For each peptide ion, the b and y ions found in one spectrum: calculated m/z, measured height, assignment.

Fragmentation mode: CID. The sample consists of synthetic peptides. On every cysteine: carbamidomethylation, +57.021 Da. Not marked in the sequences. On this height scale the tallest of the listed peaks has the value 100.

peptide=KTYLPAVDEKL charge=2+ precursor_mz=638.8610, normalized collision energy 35
230.150 : 6 [b2]
260.197 : 11 [y2]
337.690 : 4 [y6^2+]
386.216 : 2 [y7^2+]
387.231 : 3 [b7^2+]
389.239 : 31 [y3]
393.213 : 7 [b3]
442.758 : 4 [y8^2+]
444.745 : 6 [b8^2+]
504.266 : 16 [y4]
506.297 : 55 [b4]
509.266 : 9 [b9^2+]
524.290 : 9 [y9^2+]
573.314 : 100 [b10^2+]
574.814 : 9 [y10^2+]
603.335 : 23 [y5]
674.372 : 13 [y6]
771.425 : 86 [y7]
773.456 : 31 [b7]
884.509 : 17 [y8]
888.483 : 94 [b8]
1017.525 : 60 [b9]
1047.572 : 34 [y9]
1145.620 : 8 [b10]
1148.620 : 56 [y10]

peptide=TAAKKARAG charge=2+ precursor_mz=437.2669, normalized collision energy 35
173.092 : 16 [b2]
244.129 : 8 [b3]
303.178 : 7 [y3]
315.706 : 19 [y6^2+]
351.224 : 92 [y7^2+]
364.232 : 14 [b7^2+]
372.224 : 5 [b4]
374.215 : 50 [y4]
386.743 : 25 [y8^2+]
399.751 : 8 [b8^2+]
500.319 : 5 [b5]
502.310 : 100 [y5]
571.356 : 1 [b6]
630.405 : 26 [y6]
701.442 : 20 [y7]

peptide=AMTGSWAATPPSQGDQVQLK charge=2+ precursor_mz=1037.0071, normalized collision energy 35
615.382 : 2 [y5]
705.302 : 2 [b7]
776.340 : 3 [b8]
787.431 : 4 [y7]
877.387 : 18 [b9]
935.968 : 2 [y18^2+]
1001.489 : 1 [y19^2+]
1002.521 : 2 [y9]
1099.574 : 3 [y10]
1196.627 : 100 [y11]
1286.583 : 1 [b13]
1297.675 : 15 [y12]
1368.712 : 6 [y13]
1439.749 : 4 [y14]
1685.759 : 2 [b17]

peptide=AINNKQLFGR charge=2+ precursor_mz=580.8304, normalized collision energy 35
175.119 : 5 [y1]
185.128 : 5 [b2]
232.140 : 16 [y2]
299.171 : 5 [b3]
310.679 : 2 [y5^2+]
374.727 : 5 [y6^2+]
379.209 : 35 [y3]
391.730 : 1 [b7^2+]
413.214 : 18 [b4]
431.748 : 11 [y7^2+]
465.264 : 3 [b8^2+]
488.770 : 100 [y8^2+]
492.293 : 43 [y4]
493.775 : 11 [b9^2+]
541.309 : 9 [b5]
545.312 : 20 [y9^2+]
620.352 : 74 [y5]
669.368 : 12 [b6]
748.446 : 30 [y6]
782.452 : 9 [b7]
862.489 : 21 [y7]
929.520 : 7 [b8]
976.532 : 27 [y8]
986.542 : 2 [b9]

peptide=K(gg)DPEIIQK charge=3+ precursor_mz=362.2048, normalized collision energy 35
147.113 : 10 [y1]
179.590 : 3 [b2^2+]
194.631 : 9 [y3^2+]
228.116 : 8 [b3^2+]
251.173 : 37 [y4^2+]
275.171 : 16 [y2]
292.637 : 49 [b4^2+]
315.695 : 2 [y5^2+]
349.179 : 35 [b5^2+]
358.172 : 2 [b2]
388.255 : 100 [y3]
405.721 : 17 [b6^2+]
421.735 : 2 [y7^2+]
455.225 : 5 [b3]
469.751 : 11 [b7^2+]
501.340 : 79 [y4]
584.267 : 65 [b4]
630.382 : 10 [y5]
697.352 : 14 [b5]
727.435 : 4 [y6]

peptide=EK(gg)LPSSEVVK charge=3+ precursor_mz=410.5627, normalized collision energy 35
147.113 : 6 [y1]
173.128 : 3 [y3^2+]
186.598 : 1 [b2^2+]
237.650 : 1 [y4^2+]
243.140 : 5 [b3^2+]
246.181 : 3 [y2]
281.166 : 8 [y5^2+]
291.666 : 2 [b4^2+]
324.682 : 3 [y6^2+]
335.182 : 6 [b5^2+]
345.250 : 14 [y3]
372.188 : 22 [b2]
373.208 : 100 [y7^2+]
378.698 : 4 [b6^2+]
429.750 : 5 [y8^2+]
443.219 : 3 [b7^2+]
474.292 : 8 [y4]
485.272 : 18 [b3]
492.753 : 8 [b8^2+]
542.288 : 3 [b9^2+]
550.819 : 3 [y9^2+]
561.324 : 20 [y5]
648.356 : 11 [y6]
669.357 : 2 [b5]
745.409 : 8 [y7]

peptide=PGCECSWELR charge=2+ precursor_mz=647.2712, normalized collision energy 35
288.203 : 54 [y2]
315.112 : 24 [b3]
417.246 : 25 [y3]
425.697 : 2 [y6^2+]
444.155 : 29 [b4]
490.219 : 1 [y7^2+]
570.234 : 32 [y8^2+]
598.745 : 4 [y9^2+]
603.325 : 29 [y4]
604.185 : 28 [b5]
690.357 : 47 [y5]
691.217 : 19 [b6]
850.388 : 100 [y6]
877.297 : 6 [b7]
979.430 : 47 [y7]
1006.339 : 36 [b8]
1119.423 : 12 [b9]
1139.461 : 22 [y8]
1196.482 : 40 [y9]

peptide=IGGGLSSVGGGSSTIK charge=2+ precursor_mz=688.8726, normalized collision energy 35
228.134 : 1 [b3]
260.197 : 3 [y2]
285.156 : 9 [b4]
361.245 : 2 [y3]
398.240 : 9 [b5]
446.740 : 2 [y10^2+]
448.277 : 9 [y4]
485.272 : 13 [b6]
490.256 : 1 [y11^2+]
535.309 : 4 [y5]
546.798 : 2 [y12^2+]
572.304 : 5 [b7]
575.309 : 6 [y13^2+]
592.330 : 9 [y6]
603.820 : 21 [y14^2+]
632.331 : 14 [y15^2+]
649.352 : 27 [y7]
671.372 : 27 [b8]
706.373 : 100 [y8]
728.394 : 4 [b9]
785.415 : 3 [b10]
805.441 : 38 [y9]
842.437 : 3 [b11]
892.473 : 45 [y10]
929.469 : 6 [b12]
979.505 : 68 [y11]
1016.501 : 1 [b13]
1092.589 : 5 [y12]
1117.548 : 2 [b14]
1149.611 : 2 [y13]
1206.632 : 4 [y14]
1230.632 : 7 [b15]
1263.654 : 3 [y15]

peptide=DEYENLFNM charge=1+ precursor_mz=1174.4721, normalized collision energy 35
408.140 : 3 [b3]
411.170 : 3 [y3]
524.254 : 4 [y4]
537.183 : 6 [b4]
638.297 : 10 [y5]
651.226 : 6 [b5]
764.310 : 98 [b6]
767.339 : 11 [y6]
911.378 : 100 [b7]
930.403 : 19 [y7]
1025.421 : 50 [b8]
1059.445 : 1 [y8]